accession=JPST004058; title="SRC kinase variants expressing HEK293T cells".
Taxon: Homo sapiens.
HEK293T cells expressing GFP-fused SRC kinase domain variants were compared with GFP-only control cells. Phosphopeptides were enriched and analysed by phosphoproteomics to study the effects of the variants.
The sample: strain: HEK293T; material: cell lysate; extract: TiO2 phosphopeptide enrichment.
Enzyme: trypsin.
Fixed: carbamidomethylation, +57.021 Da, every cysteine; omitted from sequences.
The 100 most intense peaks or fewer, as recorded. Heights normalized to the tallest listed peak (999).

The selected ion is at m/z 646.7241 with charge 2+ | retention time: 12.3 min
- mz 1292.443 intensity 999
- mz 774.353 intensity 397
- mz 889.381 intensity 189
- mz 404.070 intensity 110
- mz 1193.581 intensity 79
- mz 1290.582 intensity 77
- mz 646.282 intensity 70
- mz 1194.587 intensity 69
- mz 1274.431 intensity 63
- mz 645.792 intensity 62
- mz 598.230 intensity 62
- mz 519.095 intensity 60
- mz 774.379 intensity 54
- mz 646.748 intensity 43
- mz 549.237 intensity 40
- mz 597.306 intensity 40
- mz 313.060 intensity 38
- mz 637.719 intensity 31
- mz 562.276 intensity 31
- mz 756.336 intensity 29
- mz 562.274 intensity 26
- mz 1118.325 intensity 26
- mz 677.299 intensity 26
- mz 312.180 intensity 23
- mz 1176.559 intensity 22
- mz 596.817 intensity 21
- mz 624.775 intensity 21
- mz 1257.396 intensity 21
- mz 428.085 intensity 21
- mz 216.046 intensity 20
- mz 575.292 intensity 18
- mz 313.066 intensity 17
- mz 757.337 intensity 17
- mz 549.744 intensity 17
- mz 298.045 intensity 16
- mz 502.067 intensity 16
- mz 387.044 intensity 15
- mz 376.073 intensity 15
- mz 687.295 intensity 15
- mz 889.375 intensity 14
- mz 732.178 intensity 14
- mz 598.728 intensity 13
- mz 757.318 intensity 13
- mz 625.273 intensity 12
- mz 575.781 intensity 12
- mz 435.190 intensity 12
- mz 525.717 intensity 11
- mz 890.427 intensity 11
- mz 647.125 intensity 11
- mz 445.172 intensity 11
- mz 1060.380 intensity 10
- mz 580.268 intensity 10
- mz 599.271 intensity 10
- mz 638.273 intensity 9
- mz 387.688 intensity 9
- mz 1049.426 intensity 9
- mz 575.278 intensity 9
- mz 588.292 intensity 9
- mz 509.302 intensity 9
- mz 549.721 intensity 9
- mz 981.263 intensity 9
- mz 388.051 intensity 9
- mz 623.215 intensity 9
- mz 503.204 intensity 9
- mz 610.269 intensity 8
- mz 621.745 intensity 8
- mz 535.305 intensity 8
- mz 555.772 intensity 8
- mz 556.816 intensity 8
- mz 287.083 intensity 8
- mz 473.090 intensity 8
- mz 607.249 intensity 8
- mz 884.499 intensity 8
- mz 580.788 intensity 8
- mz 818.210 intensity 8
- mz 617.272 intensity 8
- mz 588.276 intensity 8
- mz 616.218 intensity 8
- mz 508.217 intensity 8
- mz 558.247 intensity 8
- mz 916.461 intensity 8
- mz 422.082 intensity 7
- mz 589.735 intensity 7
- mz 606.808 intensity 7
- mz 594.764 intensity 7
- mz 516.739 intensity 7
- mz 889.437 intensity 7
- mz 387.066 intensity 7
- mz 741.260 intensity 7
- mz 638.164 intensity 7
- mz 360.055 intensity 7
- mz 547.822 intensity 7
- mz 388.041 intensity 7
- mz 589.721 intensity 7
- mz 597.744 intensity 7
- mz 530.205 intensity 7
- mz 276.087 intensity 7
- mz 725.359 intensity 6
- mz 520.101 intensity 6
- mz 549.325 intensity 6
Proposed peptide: Y[+79.9663]CDPDSYHR
ID confidence: 99%
Could also be: none found
Modifications: phosphorylation on Y1 | Chemical formula: C51H70N15O21PS | Theoretical neutral mass: 1291.4329 Da | Bonds covered: 8 of 8 | Taxon: Homo sapiens | Observed mass: 1291.434 Da | Residues whose order the peaks leave open: none
Annotated peaks: 1292.44 = parent | 774.35 = y6 | 889.38 = y7 | 404.07 = b2 | 519.10 = b3 | 637.72 = parent-H2O++ | 756.34 = y6-H2O | 562.27 = y4 | 1118.33 = b8 | 677.30 = y5 | 312.18 = y2 | 216.05 = a1 | 757.34 = y6-H2O 13C | 376.07 = a2 | 757.32 = y6-NH3 | 1049.43 = y8 | 981.26 = b7 | 818.21 = b6 | 597.74 = parent-H3PO4++ | 520.10 = b3 13C